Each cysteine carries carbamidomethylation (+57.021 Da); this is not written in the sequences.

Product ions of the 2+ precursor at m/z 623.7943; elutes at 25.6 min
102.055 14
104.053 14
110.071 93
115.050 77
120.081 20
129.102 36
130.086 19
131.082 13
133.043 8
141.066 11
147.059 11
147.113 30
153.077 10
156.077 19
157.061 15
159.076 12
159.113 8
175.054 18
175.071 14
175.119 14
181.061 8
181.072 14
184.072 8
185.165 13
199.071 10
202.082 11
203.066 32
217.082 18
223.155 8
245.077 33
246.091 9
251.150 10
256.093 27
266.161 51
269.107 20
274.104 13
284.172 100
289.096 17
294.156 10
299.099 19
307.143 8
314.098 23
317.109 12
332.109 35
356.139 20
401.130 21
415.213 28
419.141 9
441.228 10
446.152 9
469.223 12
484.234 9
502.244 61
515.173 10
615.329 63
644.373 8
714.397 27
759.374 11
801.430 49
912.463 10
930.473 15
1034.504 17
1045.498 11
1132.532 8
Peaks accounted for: 147.113 [y1 +K] | 284.172 [y2 +H] | 415.213 [y3 +M] | 502.244 [y4 +S] | 615.329 [y5 +L] | 714.397 [y6 +V] | 801.430 [y7 +S] | 930.473 [y8 +E] | 1045.498 [y9 +D] | 1132.532 [y10 +S] | 115.050 [b1 +(+43.01)-A] | 202.082 [b2 +S] | 317.109 [b3 +D] | 446.152 [b4 +E] | 129.102 [y1-H2O] | 130.086 [y1-NH3] | 266.161 [y2-H2O] | 484.234 [y4-H2O] | 912.463 [y8-H2O] | 184.072 [b2-H2O] | 299.099 [b3-H2O] | 515.173 [b5-H2O] | 175.071 [internal SD-CO] | 199.071 [internal ES-H2O] | 203.066 [internal SD] | 217.082 [internal ES] | 245.077 [internal DE] | 269.107 [internal MH] | 314.098 [internal SDE-H2O] | 332.109 [internal SDE] | 356.139 [internal SMH] | 419.141 [internal SDES] | 469.223 [internal LSMH] | 102.055 [imm E] | 104.053 [imm M] | 110.071 [imm H]
Best match: (+43.01)-ASDESVLSMHK
Probability correct: 0.90
Modified residues: carbamylation on the N-terminus | Precursor mass error: +6.5 ppm | Intensity explained: 73% | Bonds covered: 10 of 10 | Protein match: Bifunctional epoxide hydrolase 2 (EPHX2, P34913) | Organism: Homo sapiens

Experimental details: Sample from Homo sapiens. The sample: clinical group: histologically normal; time: adult; material: CD4+ T cells; extract: basic reversed-phase peptide fractionation; method: basic reversed-phase fractionation, LTQ Orbitrap Velos; fraction: 21. The protease used was trypsin. Method used for fragmentation: HCD.